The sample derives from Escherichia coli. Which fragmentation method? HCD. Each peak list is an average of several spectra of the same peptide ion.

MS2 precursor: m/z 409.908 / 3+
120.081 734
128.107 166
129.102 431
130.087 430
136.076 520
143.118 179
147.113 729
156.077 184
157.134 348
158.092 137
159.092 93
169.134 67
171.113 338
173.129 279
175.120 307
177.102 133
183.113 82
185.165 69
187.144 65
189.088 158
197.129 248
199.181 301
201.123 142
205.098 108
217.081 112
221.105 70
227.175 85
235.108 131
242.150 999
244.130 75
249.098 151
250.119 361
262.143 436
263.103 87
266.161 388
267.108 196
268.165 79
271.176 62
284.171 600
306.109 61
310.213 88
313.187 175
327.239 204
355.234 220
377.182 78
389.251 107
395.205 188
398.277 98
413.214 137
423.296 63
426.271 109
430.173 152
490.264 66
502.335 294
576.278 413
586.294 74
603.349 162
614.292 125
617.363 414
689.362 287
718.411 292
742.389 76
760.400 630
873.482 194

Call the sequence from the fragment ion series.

Charge 3+ and m/z 409.908 put the neutral mass of the precursor at 1226.702 Da.

y ladder as read from the C-terminus, with water plus a proton (19.018) as the base:
y1 147.113: +128.095 = K
y2 284.171: +137.058 = H
y3 413.214: +129.043 = E
y4 576.278: +163.064 = Y
y5 689.362: +113.084 = L/I
y6 760.400: +71.038 = A
y7 873.482: +113.082 = L/I
From the last y ion up to MH+: 354.23 = a gap of unknown composition

We read the b series from the N-terminus, starting from a proton (1.007):
b2 171.113: +170.106 = a gap that may be A + V, or G + L/I (this step gives no order)
b3 242.150: +71.037 = A
b4 355.234: +113.084 = L/I

So far the sequence reads <170.106>ALLALYEHK, with masses in place of the unread parts. L = Leu or Ile.

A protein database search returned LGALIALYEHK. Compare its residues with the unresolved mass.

The gap of 170.106 is LG, calculated 170.106.
Peptide mass: 1226.702 Da (calculated).

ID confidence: secure, 99%
Ion assignments:
129.102	y1-H2O
130.087	y1-NH3
136.076	imm. Y
143.118	a2
147.113	y1
171.113	b2
199.181	internal-LI-CO
227.175	internal-LI
242.150	b3
249.098	internal-EH-H2O
266.161	y2-H2O
267.108	internal-EH
284.171	y2
327.239	a4
355.234	b4
395.205	y3-H2O
413.214	y3
430.173	internal-YEH
576.278	y4
689.362	y5
742.389	y6-H2O
760.400	y6
873.482	y7